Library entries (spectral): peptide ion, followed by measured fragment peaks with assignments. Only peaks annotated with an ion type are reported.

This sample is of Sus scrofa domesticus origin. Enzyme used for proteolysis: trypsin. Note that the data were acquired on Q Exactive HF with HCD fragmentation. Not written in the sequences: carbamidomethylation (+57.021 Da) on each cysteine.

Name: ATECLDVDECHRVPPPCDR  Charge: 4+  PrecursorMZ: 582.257
173.092|225 = b_2;
175.119|401 = y_1;
272.069|293 = EC-H2O internal;
274.121|154 = y_4^2;
284.125|126 = b_3-H2O;
290.080|213 = EC internal;
371.171|213 = y_6^2;
389.150|185 = CLD internal;
498.759|121 = y_8^2;
547.230|373 = y_4;
567.290|156 = y_9^2;
644.281|357 = y_5;
647.303|276 = y_10^2;
702.821|107 = y_11-H2O^2;
703.320|143 = y_11-H2O^2 iso1;
711.823|479 = y_11^2;
741.333|625 = y_6;
769.335|733 = y_12^2;
818.873|416 = y_13^2;
840.405|146 = y_7;
876.384|1000 = y_14^2;
932.928|424 = y_15^2
Assignment confidence: 99%

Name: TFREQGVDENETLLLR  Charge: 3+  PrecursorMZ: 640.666
157.097|202 = GV internal;
175.119|436 = y_1;
217.082|163 = DE-CO internal;
221.129|228 = a_2;
226.082|120 = EN-H2O internal;
244.094|124 = EN internal;
245.077|155 = DE internal;
288.204|314 = y_2;
401.287|553 = y_3;
514.371|605 = y_4;
615.419|1000 = y_5;
662.325|253 = b_5;
691.353|139 = a_6;
719.347|661 = b_6;
726.451|130 = y_6-H2O;
744.461|428 = y_6;
790.421|391 = a_7;
818.418|421 = b_7;
841.486|137 = y_7-NH3;
858.506|441 = y_7;
933.442|536 = b_8;
970.527|158 = y_8-NH3;
987.546|182 = y_8;
1062.486|221 = b_9;
1085.551|222 = y_9-NH3;
1102.570|291 = y_9
Assignment confidence: 99%

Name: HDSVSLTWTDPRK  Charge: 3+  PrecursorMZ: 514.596
110.072|237 = imm. H;
129.103|355 = y_1-H2O;
147.113|98 = y_1;
159.092|428 = imm. W;
253.093|155 = b_2;
254.161|77 = PR internal;
340.125|61 = b_3;
400.267|1000 = y_3;
421.183|49 = b_4-H2O;
439.193|67 = b_4;
463.728|50 = b_8^2;
508.214|151 = b_5-H2O;
526.225|121 = b_5;
616.342|96 = y_5;
621.300|95 = b_6-H2O;
639.312|78 = b_6;
722.346|101 = b_7-H2O;
740.348|56 = b_7;
802.427|123 = y_6;
903.467|50 = y_7
Assignment confidence: 98%

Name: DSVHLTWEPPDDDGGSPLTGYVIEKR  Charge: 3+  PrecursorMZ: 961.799
211.144|84 = PL internal;
303.214|255 = y_2;
310.140|85 = PPD internal;
411.199|105 = b_7-H2O^2;
425.168|170 = PPDD internal;
432.257|111 = y_3;
439.193|506 = b_4;
483.275|103 = y_8^2;
524.284|117 = a_5;
540.193|243 = PPDDD internal;
545.341|177 = y_4;
552.278|398 = b_5;
588.343|383 = y_10^2;
635.315|158 = b_6-H2O;
644.408|194 = y_5;
653.326|308 = b_6;
807.473|142 = y_6;
821.392|173 = b_7-H2O;
839.402|153 = b_7;
864.494|534 = y_7;
909.944|96 = y_17^2;
940.453|79 = a_8;
949.468|167 = y_18-H2O^2;
958.473|1000 = y_18^2;
965.541|665 = y_8;
968.446|753 = b_8;
1078.628|191 = y_9;
1175.679|981 = y_10;
1262.713|101 = y_11;
1376.756|162 = y_13;
1491.784|84 = y_14;
1690.700|86 = b_16-H2O;
1708.704|92 = b_16
Assignment confidence: 99%

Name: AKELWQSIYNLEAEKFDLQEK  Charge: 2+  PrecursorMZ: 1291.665
200.140|277 = b_2;
258.145|221 = y_2-H2O;
311.172|268 = b_3-H2O;
315.145|236 = WQ internal;
329.182|442 = b_3;
386.204|285 = y_3-H2O;
387.187|255 = y_3-NH3;
404.215|246 = y_3;
442.266|415 = b_4;
517.299|713 = y_4;
600.353|317 = a_5;
628.346|434 = b_5;
632.328|531 = y_5;
739.373|206 = b_6-NH3;
756.404|489 = b_6;
779.394|532 = y_6;
843.437|262 = b_7;
907.490|559 = y_7;
956.515|468 = b_8;
1036.531|314 = y_8;
1107.566|551 = y_9;
1119.582|257 = b_9;
1218.613|206 = b_20^2;
1236.609|491 = y_10;
1349.684|298 = y_11;
1463.737|524 = y_12;
1626.802|1000 = y_13;
1739.894|322 = y_14;
1809.878|201 = y_15-NH3;
1826.918|825 = y_15;
1937.953|331 = y_16-NH3;
1954.980|310 = y_16;
2141.077|214 = y_17
Assignment confidence: 99%